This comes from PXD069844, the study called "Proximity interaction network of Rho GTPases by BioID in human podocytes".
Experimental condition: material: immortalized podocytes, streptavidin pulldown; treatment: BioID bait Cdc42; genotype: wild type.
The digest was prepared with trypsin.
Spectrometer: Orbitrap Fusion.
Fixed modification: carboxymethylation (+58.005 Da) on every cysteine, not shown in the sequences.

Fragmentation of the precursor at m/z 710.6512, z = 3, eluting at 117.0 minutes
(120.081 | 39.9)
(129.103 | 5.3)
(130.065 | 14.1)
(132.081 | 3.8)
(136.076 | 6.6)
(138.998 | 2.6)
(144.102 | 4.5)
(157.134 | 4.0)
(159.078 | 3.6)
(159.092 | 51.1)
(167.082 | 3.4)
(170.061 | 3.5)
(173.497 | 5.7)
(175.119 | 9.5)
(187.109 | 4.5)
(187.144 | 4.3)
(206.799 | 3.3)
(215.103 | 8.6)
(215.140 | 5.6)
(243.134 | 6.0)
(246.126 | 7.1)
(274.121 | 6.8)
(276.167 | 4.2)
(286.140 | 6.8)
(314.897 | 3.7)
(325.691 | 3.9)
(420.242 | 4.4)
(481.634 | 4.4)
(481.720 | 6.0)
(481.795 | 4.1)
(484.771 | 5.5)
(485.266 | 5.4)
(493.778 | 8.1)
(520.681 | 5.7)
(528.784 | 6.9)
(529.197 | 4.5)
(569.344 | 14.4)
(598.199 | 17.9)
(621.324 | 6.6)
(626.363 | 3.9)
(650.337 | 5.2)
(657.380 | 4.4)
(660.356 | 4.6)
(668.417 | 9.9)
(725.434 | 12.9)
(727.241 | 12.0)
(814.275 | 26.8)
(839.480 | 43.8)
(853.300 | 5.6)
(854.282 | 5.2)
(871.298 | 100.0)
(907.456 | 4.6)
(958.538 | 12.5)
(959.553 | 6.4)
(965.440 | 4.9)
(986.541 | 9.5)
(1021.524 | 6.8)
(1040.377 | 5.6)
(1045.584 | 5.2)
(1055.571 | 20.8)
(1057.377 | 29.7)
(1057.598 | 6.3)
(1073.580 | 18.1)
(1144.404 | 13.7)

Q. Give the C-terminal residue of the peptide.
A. Arginine [R].

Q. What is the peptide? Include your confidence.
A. ALRLDVGNFSWGSECCTR
Confidence: almost certain, 99%

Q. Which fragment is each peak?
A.
| m/z | ion |
|---|---|
| 120.081 | imm(F) |
| 157.134 | a2 |
| 159.092 | imm(W) |
| 175.119 | y1 |
| 187.109 | int. DV-CO |
| 215.103 | int. DV |
| 246.126 | int. SW-CO |
| 274.121 | int. SW |
| 276.167 | y2 |
| 420.242 | b8++ |
| 484.771 | b9-H2O++ |
| 485.266 | b9-NH3++ |
| 493.778 | b9++ |
| 520.681 | y8-NH3++ |
| 528.784 | b10-NH3++ |
| 529.197 | y8++ |
| 569.344 | b5 |
| 598.199 | y4 |
| 621.324 | b11-H2O++ |
| 650.337 | b12-NH3++ |
| 668.417 | b6 |
| 725.434 | b7 |
| 727.241 | y5 |
| 814.275 | y6 |
| 839.480 | b8 |
| 854.282 | y7-NH3 |
| 871.298 | y7 |
| 986.541 | b9 |
| 1045.584 | a10 |
| 1055.571 | b10-H2O |
| 1057.377 | y8 |
| 1073.580 | b10 |
| 1144.404 | y9 |

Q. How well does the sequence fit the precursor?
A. Theoretical m/z = 710.6508, thus error = +0.5 ppm.

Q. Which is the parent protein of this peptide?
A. Small ribosomal subunit protein eS8 (RPS8, P62241), residues 57 to 74.

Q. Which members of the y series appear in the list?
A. y1, y2, y4, y5, y6, y7, y8 and y9.